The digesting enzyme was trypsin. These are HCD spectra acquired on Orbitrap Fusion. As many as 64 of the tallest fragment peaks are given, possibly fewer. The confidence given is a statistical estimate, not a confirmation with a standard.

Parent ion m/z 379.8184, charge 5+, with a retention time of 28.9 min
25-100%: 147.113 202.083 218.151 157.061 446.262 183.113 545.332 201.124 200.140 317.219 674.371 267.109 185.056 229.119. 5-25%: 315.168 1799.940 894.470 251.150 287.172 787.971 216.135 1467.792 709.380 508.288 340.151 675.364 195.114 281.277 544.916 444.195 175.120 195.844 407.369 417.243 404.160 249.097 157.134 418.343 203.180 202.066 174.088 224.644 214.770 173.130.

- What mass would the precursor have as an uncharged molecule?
  (m/z − 1.00728) × 5 = 1894.056 Da.

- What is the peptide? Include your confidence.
  ISNLKEHLASKEVEVAK (99%)

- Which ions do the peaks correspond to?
  y1 147.11, a2 173.13, internal SN-28 174.09, b2-18 183.11, y2-18 200.14, b2 201.12, internal SN 202.08, internal SK 216.14, y2 218.15, internal EV 229.12, internal EH-18 249.10, internal HL 251.15, internal EH 267.11, a3 287.17, b3 315.17, y3 317.22, y4 446.26, internal LKEH 508.29, y5 545.33, y6 674.37